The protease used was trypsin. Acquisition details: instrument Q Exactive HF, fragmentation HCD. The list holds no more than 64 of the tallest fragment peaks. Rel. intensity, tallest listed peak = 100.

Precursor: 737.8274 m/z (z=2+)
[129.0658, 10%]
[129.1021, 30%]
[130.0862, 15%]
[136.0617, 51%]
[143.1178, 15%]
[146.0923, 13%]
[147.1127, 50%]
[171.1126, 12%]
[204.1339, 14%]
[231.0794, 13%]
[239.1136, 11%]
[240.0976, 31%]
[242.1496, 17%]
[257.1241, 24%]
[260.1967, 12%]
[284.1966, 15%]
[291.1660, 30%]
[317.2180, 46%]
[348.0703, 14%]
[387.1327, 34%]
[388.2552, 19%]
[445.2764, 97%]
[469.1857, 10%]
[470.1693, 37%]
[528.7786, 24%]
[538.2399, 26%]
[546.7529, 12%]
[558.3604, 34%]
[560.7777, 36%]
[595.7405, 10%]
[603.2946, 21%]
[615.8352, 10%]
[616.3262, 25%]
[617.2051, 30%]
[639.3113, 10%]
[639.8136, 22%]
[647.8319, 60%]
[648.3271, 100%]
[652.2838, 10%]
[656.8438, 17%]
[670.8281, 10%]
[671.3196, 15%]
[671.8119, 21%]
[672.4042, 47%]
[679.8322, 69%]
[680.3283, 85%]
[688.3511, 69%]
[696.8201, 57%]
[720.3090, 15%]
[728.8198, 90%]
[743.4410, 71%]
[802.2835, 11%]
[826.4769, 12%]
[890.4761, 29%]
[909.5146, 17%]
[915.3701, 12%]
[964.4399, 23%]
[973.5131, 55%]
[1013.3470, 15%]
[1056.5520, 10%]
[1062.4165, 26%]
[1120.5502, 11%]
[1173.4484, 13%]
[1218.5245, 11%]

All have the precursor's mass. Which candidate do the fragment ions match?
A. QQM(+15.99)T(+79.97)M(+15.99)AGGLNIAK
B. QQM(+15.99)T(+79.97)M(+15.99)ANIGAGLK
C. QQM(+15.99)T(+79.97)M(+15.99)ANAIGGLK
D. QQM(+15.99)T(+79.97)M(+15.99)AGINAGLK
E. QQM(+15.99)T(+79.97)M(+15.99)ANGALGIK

Answer: B

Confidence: 99%
Assigned peaks: 129.1021 [y1-H2O], 130.0862 [y1-NH3], 147.1127 [y1], 239.1136 [b2-H2O], 240.0976 [b2-NH3], 242.1496 [IGA internal], 257.1241 [b2], 260.1967 [y2], 317.2180 [y3], 387.1327 [b3-NH3], 388.2552 [y4], 445.2764 [y5], 558.3604 [y6], 560.7777 [y11-H3PO4 2+], 672.4042 [y7], 728.8198 [precursor-H2O 2+], 743.4410 [y8], 826.4769 [y9-CH4SO], 890.4761 [y9], 973.5131 [y10-H3PO4], 1013.3470 [b8-NH3], 1120.5502 [y11-H3PO4], 1218.5245 [y11]